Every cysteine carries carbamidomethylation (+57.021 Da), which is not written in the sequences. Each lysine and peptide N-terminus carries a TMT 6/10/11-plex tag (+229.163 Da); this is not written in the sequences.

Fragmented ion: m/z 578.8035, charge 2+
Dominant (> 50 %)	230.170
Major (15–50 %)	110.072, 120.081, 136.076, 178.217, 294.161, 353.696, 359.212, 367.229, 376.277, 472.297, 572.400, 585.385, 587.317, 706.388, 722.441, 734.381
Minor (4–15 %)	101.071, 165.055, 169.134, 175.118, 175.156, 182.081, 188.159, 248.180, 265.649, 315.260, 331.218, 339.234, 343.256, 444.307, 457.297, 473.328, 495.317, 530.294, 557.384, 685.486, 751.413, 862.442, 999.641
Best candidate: HYGFQLY
Assignment confidence: 0.98
Runners-up: nothing close
Formula: C54[13C]4H78N11[15N]O13
Monoisotopic mass: 1155.5916 Da
Share of listed intensity explained: 48%
Bond coverage: 6 of 6
Source protein: Proteasome subunit alpha type-4 (Psma4, Q9R1P0)
Protein positions: 142-148
Specificity: one end was not made by the enzyme
Marked peaks: imm. Q at 101.071, imm. H at 110.072, imm. F at 120.081, imm. Y at 136.076, y1 at 182.081, tag ion at 230.170, a1 at 339.234, b1 at 367.229, b2 at 530.294, b3 at 587.317, a4 at 706.388, b4 at 734.381, b5 at 862.442

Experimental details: Sampled organism(s): Mus musculus. Experimental condition: run type: fraction series; material: soleus muscle. Enzyme: trypsin. Mass spectrometer: LTQ Orbitrap Elite. Fragmentation method: HCD.